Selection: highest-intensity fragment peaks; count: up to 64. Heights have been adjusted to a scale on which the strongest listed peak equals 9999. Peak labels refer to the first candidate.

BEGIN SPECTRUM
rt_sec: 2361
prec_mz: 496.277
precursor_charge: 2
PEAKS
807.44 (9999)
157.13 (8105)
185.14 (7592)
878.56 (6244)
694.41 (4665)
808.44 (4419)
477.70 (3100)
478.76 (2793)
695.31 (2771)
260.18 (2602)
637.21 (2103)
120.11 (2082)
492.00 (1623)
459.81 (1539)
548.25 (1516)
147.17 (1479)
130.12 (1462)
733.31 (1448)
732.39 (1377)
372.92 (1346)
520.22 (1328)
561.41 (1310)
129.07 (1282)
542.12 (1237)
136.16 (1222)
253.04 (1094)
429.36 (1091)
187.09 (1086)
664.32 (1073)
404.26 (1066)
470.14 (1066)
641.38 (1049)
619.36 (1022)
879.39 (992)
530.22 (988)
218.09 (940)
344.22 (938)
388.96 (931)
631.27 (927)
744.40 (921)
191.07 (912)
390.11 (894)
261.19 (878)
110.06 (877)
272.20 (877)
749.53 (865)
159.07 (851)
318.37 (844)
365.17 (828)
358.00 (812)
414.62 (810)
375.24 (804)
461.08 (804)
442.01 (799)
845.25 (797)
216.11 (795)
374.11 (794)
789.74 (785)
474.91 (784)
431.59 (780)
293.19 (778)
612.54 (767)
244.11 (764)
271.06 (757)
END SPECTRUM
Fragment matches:
  807.44 y7
  157.13 a2
  185.14 b2
  878.56 y8
  694.41 y6
  808.44 y7 isotope
  695.31 y6 isotope
  260.18 y2
  637.21 y5
  120.11 imm(F)
  147.17 y1
  130.12 y1-NH3
  732.39 b7
  404.26 y7^2+
  619.36 y5-H2O
  879.39 y8 isotope
  375.24 y3
Peptide: IALGFDDLK
Confidence: 99%
Calculated mass: 990.5386 Da
Bond coverage: 7 of 8
Organism: Ruminiclostridium cellulolyticum
Measured neutral mass: 990.539 Da
Order not fixed by the main ion series: F5-D6

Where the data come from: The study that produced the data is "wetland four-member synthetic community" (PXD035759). Sample conditions: organism: Ruminiclostridium cellulolyticum + Desulfovibrio vulgaris + Methanospirillum hungatei + Methanosaeta concilii; strain: H10 + Hildenborough + JF-1 + GP6; material: cells (quad-culture cell pellet); medium: modified VM medium with 10 g/L cellulose. For digestion, trypsin was used. Fragmentation was carried out by HCD, with LTQ Orbitrap Elite as the instrument. Fragment tolerance: 0.5 m/z.